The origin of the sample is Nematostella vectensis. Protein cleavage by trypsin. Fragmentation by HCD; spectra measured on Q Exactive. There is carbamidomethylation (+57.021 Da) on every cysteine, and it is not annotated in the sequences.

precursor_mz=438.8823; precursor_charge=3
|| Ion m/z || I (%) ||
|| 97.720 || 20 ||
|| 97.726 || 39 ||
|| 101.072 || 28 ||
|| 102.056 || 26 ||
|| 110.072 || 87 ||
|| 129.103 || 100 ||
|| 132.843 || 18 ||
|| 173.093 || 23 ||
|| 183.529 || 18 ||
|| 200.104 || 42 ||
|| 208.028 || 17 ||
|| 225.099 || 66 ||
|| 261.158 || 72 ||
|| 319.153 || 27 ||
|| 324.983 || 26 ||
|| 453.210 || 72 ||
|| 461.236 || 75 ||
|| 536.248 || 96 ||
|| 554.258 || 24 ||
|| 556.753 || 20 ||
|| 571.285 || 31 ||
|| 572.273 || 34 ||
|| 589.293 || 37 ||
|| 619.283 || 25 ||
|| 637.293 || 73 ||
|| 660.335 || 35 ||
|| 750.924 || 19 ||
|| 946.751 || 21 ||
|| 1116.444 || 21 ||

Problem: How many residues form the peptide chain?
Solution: 12 residues.

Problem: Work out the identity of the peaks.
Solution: y1-H2O at 129.10 | b5-H2O at 536.25 | imm(H) at 110.07 | y4 at 461.24 | b6-H2O at 637.29 | b4 at 453.21 | y2 at 261.16 | b2 at 225.10 | int(AQ) at 200.10 | y5 at 589.29 | y6 at 660.34 | y5-NH3 at 572.27 | y5-H2O at 571.29 | imm(Q) at 101.07 | b6-H2O++ at 319.15 | imm(E) at 102.06 | b5 at 554.26 | int(TA) at 173.09

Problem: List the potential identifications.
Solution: HSVETTAQAENK
P(correct): 0.99
Competing matches: n/a

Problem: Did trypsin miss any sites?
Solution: None.

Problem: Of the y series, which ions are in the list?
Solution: y2, y4, y5 and y6.

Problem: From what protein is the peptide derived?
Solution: H(+)-transporting two-sector ATPase (NEMVEDRAFT_v1g246966, A7SRN1), residues 551 to 562.